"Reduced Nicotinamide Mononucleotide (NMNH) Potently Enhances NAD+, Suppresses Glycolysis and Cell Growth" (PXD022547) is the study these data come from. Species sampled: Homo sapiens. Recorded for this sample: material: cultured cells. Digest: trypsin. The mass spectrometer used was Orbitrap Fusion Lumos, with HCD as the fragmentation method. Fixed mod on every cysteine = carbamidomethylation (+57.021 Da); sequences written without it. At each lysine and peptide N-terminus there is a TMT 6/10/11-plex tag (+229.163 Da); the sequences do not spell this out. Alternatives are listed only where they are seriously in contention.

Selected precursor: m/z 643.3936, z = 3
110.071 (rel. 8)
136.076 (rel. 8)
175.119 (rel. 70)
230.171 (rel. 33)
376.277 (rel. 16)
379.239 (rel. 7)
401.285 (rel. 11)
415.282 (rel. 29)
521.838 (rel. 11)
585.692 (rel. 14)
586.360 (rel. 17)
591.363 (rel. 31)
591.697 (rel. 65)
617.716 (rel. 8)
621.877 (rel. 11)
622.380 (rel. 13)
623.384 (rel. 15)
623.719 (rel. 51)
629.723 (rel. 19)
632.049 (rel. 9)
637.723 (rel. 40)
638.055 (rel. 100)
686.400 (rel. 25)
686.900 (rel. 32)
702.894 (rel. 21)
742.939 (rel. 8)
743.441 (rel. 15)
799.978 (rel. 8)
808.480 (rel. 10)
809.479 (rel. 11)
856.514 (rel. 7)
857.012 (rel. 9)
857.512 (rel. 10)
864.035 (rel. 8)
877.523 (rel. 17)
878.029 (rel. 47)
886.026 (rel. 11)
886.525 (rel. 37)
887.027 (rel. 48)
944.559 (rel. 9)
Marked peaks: y_1+ = 175.119, cleaved tag = 230.171, y_6++ = 379.239, b_3++ = 415.282, b_5++ = 521.838, b_6++ = 586.360, b_7++ = 621.877, b_7++ M+1 = 622.380, prec-NH3+++ = 637.723, b_8++ = 686.400, b_8++ M+1 = 686.900, b_9++ = 742.939
Best match: KLEVNEAELLRR
Conf.: 0.99
PTMs: only the fixed ones
Theoretical neutral mass: 1927.1620 Da
Error: -1.6 ppm
Bond coverage: 7 of 11
Source protein: Caveolae-associated protein 1 (CAVIN1, Q6NZI2)
Protein's organism: Homo sapiens
Order taken from the database: K1-E3, V4-N5, L10-R11